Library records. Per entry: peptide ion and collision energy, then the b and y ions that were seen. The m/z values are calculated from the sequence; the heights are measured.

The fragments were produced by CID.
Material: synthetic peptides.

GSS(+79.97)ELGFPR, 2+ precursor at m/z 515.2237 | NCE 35
175.119 6 y1
272.172 90 y2
295.176 2 y5^2+
312.059 6 b3
419.240 29 y3
441.102 7 b4
443.197 5 y7^2+
476.262 100 y4
486.713 37 y8^2+
554.186 22 b5
589.346 24 y5
611.207 6 b6
718.388 6 y6
758.276 22 b7
855.328 2 b8
885.387 3 y7

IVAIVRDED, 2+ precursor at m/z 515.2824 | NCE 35
213.160 26 b2
263.087 1 y2
284.197 15 b3
317.146 2 y5^2+
326.729 7 b6^2+
373.688 1 y6^2+
378.114 3 y3
384.242 6 b7^2+
397.281 19 b4
409.206 4 y7^2+
448.764 75 b8^2+
458.740 11 y8^2+
496.349 23 b5
534.215 10 y4
633.284 41 y5
652.450 11 b6
746.368 18 y6
767.477 4 b7
817.405 100 y7
896.520 8 b8
916.473 3 y8

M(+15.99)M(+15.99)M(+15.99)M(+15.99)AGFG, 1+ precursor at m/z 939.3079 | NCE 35
295.078 1 b2
442.113 5 b3
498.202 2 y5
589.149 15 b4
645.237 12 y6
660.186 28 b5
717.207 18 b6
792.273 1 y7
864.276 100 b7

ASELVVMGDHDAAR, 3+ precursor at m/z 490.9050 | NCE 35
159.076 6 b2
285.143 2 y5^2+
288.119 6 b3
317.193 1 y3
342.657 2 y6^2+
371.167 30 y7^2+
401.203 13 b4
432.220 4 y4
436.688 31 y8^2+
486.222 4 y9^2+
500.271 6 b5
535.756 75 y10^2+
569.279 3 y5
592.298 65 y11^2+
599.340 5 b6
648.798 1 b13^2+
656.819 100 y12^2+
700.335 16 y13^2+
730.380 5 b7
741.327 8 y7

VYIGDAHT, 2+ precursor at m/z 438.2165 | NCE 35
263.139 59 b2
307.151 2 y6^2+
328.162 4 y3
376.223 19 b3
378.687 2 b7^2+
388.682 1 y7^2+
500.210 38 y5
548.271 3 b5
613.294 100 y6
776.357 3 y7

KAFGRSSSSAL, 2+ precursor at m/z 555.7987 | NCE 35
200.139 4 b2
203.139 2 y2
290.171 2 y3
347.208 2 b3
377.203 2 y4
454.733 27 b9^2+
456.233 4 y9^2+
464.235 2 y5
490.251 100 b10^2+
491.751 4 y10^2+
734.394 3 b7
764.390 14 y8
821.426 1 b8
908.458 2 b9
911.458 39 y9
979.496 5 b10
982.495 54 y10

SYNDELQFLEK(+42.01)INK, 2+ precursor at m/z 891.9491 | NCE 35
261.156 10 y2
365.146 2 b3
374.240 20 y3
480.173 9 b4
544.345 56 y4
609.215 11 b5
673.388 82 y5
705.333 17 b11^2+
722.299 21 b6
766.901 24 y12^2+
786.472 60 y6
818.896 2 b13^2+
848.433 1 y13^2+
850.358 26 b7
933.540 100 y7
997.426 22 b8
1061.599 84 y8
1110.510 27 b9
1174.683 47 y9
1239.553 23 b10
1303.726 14 y10
1409.658 21 b11
1418.753 13 y11
1522.742 28 b12
1532.796 5 y12
1636.785 10 b13

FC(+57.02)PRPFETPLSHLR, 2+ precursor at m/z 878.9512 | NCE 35
288.203 2 y2
308.106 4 b2
425.262 5 y3
512.294 6 y4
518.239 1 b8^2+
550.298 2 y9^2+
561.260 24 b4
566.766 1 b9^2+
598.825 7 y10^2+
625.378 2 y5
658.313 2 b5
666.824 5 b11^2+
676.875 4 y11^2+
722.431 23 y6
725.402 43 y12^2+
735.353 13 b12^2+
791.895 22 b13^2+
805.381 16 b6
823.478 61 y7
934.424 52 b7
952.521 9 y8
1035.472 14 b8
1099.589 4 y9
1196.642 100 y10
1245.609 13 b10
1332.641 13 b11
1469.699 9 b12
1582.783 19 b13

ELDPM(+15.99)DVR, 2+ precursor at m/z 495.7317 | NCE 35
175.119 16 y1
243.134 3 b2
274.187 23 y2
317.155 100 y5^2+
358.161 3 b3
374.668 21 y6^2+
389.214 15 y3
455.214 7 b4
536.250 3 y4
633.302 20 y5
717.276 6 b6
748.329 14 y6

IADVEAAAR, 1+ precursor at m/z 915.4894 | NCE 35
300.155 3 b3
388.230 20 y4
517.273 2 y5
599.304 5 b6
616.341 100 y6
670.341 4 b7
731.368 10 y7
741.378 2 b8
802.405 2 y8

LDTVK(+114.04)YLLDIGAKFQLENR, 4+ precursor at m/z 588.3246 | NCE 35
229.118 4 b2
289.162 3 y2
312.175 1 y7^3+
330.166 3 b3
403.711 1 y6^2+
418.204 2 y3
429.234 4 b4
430.898 2 y11^3+
467.759 5 y7^2+
468.593 7 y12^3+
474.263 8 b7^2+
503.277 15 y8^2+
506.288 6 y13^3+
515.628 2 b13^3+
530.805 11 b8^2+
531.289 100 y4
560.642 11 y14^3+
564.650 3 b14^3+
607.337 2 b15^3+
641.355 16 y15^3+
644.861 13 b10^2+
645.844 62 y11^2+
659.347 4 y5
671.372 8 b5
673.372 5 b11^2+
674.377 6 y16^3+
702.386 26 y12^2+
708.060 27 y17^3+
708.890 11 b12^2+
746.402 6 y18^3+
758.928 3 y13^2+
772.938 2 b13^2+
806.416 6 y6
834.436 3 b6
840.459 2 y14^2+
846.472 2 b14^2+
910.501 2 b15^2+
947.520 6 b7
1060.604 2 b8
1062.569 1 y9
1175.653 3 y10